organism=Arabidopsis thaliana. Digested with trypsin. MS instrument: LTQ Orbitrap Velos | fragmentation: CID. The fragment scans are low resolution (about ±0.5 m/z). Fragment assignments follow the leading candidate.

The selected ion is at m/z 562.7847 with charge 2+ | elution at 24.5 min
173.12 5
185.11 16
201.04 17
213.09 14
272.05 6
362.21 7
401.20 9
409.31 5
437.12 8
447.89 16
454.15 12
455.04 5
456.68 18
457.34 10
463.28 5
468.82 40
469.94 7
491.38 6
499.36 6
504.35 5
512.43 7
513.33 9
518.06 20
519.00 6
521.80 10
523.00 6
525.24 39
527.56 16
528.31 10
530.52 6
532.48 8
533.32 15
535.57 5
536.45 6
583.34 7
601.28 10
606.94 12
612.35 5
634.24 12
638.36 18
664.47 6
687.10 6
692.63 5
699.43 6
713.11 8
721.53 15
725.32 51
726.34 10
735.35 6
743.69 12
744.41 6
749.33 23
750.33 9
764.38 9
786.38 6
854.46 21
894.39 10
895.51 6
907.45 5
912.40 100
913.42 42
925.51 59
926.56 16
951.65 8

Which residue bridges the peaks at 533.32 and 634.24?
The match is threonine (T): gap 100.92, residue mass 101.05.

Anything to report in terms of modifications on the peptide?
Modifications to report: none.

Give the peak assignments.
{"533.32": "y4", "634.24": "y5", "749.33": "y6", "912.40": "y7", "456.68": "y7++", "513.33": "y8++", "213.09": "b2", "491.38": "b4", "894.39": "y7-H2O", "185.11": "a2", "463.28": "a4", "750.33": "y6 isotope", "913.42": "y7 isotope"}

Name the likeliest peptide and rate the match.
1. VIYDTTQER - 99%

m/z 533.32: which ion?
The ion y4 accounts for m/z 533.32: the last 4 residues (TQER), charge 1+.

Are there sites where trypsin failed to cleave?
No missed sites.

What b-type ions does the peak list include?
b2 and b4.

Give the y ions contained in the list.
y4, y5, y6, y7 and y8.